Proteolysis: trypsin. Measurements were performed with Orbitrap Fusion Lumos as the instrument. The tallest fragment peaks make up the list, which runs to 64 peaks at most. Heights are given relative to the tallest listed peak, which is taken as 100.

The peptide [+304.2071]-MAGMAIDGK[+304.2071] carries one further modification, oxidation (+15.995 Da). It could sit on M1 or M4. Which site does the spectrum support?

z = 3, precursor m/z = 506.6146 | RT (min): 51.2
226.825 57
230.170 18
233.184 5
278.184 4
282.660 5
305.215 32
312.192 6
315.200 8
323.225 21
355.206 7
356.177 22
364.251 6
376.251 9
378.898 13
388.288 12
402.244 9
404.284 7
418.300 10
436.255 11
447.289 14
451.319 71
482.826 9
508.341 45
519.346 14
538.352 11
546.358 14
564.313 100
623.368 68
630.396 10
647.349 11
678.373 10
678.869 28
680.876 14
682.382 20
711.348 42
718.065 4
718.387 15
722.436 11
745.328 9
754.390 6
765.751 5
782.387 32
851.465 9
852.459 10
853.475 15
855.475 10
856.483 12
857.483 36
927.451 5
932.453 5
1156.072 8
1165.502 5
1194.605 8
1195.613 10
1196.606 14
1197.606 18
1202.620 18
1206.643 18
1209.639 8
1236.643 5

The modification lies on M4, hence [+304.2071]-MAGM[+15.9949]AIDGK[+304.2071]. On the basis of b1 at 436.255 and b3 at 564.313, the site that fits is M4, not M1.

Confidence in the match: very high
Matched peaks: 305.215: intact tag; 312.192: y3^2; 436.255: b1; 451.319: y1; 508.341: y2; 564.313: b3; 623.368: y3; 647.349: b4-CH4SO; 711.348: b4; 718.387: b5-CH4SO; 754.390: a5; 782.387: b5